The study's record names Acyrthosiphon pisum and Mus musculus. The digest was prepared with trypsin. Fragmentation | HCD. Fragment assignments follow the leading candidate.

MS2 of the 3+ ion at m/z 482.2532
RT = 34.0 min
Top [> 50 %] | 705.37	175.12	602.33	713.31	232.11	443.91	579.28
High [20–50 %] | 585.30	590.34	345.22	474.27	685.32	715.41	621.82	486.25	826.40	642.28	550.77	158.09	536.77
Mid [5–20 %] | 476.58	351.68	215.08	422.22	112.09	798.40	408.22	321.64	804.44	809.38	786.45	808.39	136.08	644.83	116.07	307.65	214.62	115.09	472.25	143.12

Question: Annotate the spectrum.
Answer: immonium R-NH3 at 112.09 | y1-NH3 at 158.09 | y1 at 175.12 | b3^2 at 214.62 | b5-NH3^2 at 321.64 | y3 at 345.22 | b7^2 at 422.22 | y11^3 at 443.91 | y4 at 474.27 | precursor-NH3^3 at 476.58 | b8^2 at 486.25 | b9^2 at 550.77 | b10^2 at 579.28 | y5-NH3 at 585.30 | y5 at 602.33 | b5-NH3 at 642.28 | b6-NH3 at 713.31 | y6 at 715.41 | y7 at 786.45 | b7-NH3 at 826.40

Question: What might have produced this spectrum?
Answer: DRRAC[Carbamidomethyl]ALQEGLR [99%]